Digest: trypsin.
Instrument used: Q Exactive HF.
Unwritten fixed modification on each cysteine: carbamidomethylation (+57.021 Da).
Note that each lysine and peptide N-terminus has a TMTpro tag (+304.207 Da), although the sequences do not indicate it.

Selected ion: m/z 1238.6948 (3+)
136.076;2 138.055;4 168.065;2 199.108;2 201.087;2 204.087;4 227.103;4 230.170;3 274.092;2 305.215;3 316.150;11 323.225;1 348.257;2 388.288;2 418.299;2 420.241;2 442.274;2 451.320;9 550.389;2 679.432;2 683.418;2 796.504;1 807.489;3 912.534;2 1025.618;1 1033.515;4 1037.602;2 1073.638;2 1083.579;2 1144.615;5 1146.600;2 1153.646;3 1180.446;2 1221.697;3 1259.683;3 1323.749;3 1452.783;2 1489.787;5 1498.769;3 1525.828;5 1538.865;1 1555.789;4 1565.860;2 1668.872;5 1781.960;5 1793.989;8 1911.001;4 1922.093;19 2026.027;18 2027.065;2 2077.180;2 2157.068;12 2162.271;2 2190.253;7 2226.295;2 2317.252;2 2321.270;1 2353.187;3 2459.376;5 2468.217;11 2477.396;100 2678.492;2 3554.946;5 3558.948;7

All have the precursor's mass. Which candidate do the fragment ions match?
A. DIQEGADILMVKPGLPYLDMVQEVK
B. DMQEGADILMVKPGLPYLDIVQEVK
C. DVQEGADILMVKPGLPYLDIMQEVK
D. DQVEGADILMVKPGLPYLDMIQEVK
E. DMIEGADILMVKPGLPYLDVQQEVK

A = DIQEGADILMVKPGLPYLDMVQEVK. Totals of matched b and y ions: 12 for A, 5 for B, 5 for C, 5 for D and 6 for E.

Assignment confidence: 0.99
Annotation:
451.320 y1+
550.389 y2+
679.432 y3+
807.489 y4+
1037.602 y6+
1525.828 y10+
420.241 b1+
1033.515 b7+
1146.600 b8+
1259.683 b9+
1489.787 b11+
1922.093 b12+
136.076 immonium Y
305.215 intact tag